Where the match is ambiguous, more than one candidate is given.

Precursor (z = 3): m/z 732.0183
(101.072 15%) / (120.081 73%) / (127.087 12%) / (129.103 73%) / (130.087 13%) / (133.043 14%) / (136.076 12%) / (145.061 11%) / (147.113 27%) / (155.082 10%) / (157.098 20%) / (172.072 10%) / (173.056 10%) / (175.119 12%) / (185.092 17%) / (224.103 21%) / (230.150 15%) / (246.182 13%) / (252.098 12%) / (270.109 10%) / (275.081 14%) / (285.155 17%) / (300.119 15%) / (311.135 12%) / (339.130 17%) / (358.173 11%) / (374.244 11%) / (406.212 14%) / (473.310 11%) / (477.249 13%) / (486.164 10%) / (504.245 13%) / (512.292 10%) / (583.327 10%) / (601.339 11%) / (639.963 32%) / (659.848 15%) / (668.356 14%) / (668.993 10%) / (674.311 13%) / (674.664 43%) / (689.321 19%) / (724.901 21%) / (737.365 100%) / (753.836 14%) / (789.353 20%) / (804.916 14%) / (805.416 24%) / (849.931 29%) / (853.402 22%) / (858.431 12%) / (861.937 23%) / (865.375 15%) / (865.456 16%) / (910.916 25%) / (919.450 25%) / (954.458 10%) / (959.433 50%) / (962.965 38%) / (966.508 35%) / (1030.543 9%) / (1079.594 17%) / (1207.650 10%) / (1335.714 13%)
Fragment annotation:
mz,ion
101.072,immonium Q
129.103,y1-18
130.087,y1-17
133.043,immonium C(cam)
136.076,immonium Y
145.061,a2
147.113,y1
173.056,b2
246.182,y2
252.098,b3-18
270.109,b3
300.119,int(PSD)
339.130,b4-18
406.212,y3
477.249,y4
659.848,y11-17^2+
668.356,y11^2+
674.664,y17^3+
724.901,y12^2+
737.365,y6
804.916,y13^2+
805.416,y13^2+ iso1
861.937,y14^2+
865.456,y7
919.450,y15^2+
954.458,y16-17^2+
962.965,y16^2+
966.508,y8
1079.594,y9
1207.650,y10
1335.714,y11
Peptide call: DGPSDNC(cam)IQQLTKPYAC(cam)VK
Confidence: 0.99
Mass error: +6.2 ppm; Share of listed intensity explained: 54%; Bond coverage: 16 of 18; From protein: Coadhesin-like (LOC116295811, A0A6P8I3W4); Neutral mass: 2193.033 Da

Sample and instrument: The sample material stems from Actinia fragacea. Experimental condition: extract: SDT buffer protein extract, trypsin digest. Proteins were digested with trypsin. The instrument in this experiment was Q Exactive HF; ions were fragmented by HCD.